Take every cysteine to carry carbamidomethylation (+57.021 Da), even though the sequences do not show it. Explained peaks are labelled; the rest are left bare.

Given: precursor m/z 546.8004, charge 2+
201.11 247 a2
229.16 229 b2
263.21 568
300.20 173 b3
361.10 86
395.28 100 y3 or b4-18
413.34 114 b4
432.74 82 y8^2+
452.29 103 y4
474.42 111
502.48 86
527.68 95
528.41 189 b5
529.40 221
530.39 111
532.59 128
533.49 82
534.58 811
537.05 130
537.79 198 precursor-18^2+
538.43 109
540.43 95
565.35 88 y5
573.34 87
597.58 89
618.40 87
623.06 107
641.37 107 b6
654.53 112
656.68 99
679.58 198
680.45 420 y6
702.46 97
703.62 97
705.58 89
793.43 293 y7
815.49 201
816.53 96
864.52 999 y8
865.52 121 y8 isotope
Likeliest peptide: DIALDIGFTK - 99%
Molecular formula: C50H81N11O16 | Calculated mass: 1091.5863 Da | Matched intensity: 46% | Backbone bonds with an ion: 5 of 9 | Stretches of unproven order: D1-I2, G7-K10

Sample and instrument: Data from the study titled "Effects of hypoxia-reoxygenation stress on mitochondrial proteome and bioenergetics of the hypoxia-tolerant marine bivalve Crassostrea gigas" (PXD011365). The sample was obtained from Magallana gigas. The sample: material: gill mitochondria; extract: phosphoprotein-enriched mitochondrial proteins. Protease used: trypsin. Low-resolution MS/MS; allow 0.5 m/z on fragment masses.